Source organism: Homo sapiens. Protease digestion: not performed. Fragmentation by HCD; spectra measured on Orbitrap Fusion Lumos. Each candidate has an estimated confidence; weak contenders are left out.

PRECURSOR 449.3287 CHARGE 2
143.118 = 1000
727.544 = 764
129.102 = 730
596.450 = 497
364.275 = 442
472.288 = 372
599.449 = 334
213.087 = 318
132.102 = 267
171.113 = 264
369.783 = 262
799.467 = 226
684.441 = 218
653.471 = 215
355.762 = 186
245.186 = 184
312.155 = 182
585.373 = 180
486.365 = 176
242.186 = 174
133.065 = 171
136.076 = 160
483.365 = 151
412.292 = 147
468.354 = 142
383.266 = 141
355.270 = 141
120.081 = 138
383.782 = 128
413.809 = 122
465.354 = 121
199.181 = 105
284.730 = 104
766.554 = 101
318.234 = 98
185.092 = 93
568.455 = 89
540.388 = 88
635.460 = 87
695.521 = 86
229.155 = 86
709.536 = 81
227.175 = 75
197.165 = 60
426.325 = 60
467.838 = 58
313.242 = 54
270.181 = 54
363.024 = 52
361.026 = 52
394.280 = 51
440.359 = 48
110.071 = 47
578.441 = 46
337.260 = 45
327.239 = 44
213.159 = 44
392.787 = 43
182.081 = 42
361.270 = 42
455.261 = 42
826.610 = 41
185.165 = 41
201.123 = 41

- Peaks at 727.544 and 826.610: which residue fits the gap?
  The separation is 99.066, consistent with valine (V) at residue mass 99.068.

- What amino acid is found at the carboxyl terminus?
  Residue: leucine or isoleucine (L/I).

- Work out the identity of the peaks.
  y1 (132.102) | y2 (245.186) | y4 (486.365) | y5 (599.449) | y6 (727.544) | y6^2+ (364.275) | y7 (826.610) | y7^2+ (413.809) | b2 (171.113) | b4 (412.292) | b5 (540.388) | b6 (653.471) | b6^2+ (327.239) | b7 (766.554) | b7^2+ (383.782) | y2-H2O (227.175) | y4-H2O (468.354) | y6-NH3^2+ (355.762) | b4-H2O (394.280) | b6-H2O (635.460) | b6-H2O^2+ (318.234) | a2 (143.118) | internal-KL (242.186) | internal-LKL (355.270) | internal-KLKL (483.365)

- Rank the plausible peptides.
  AVKLKLLL, secure, 99%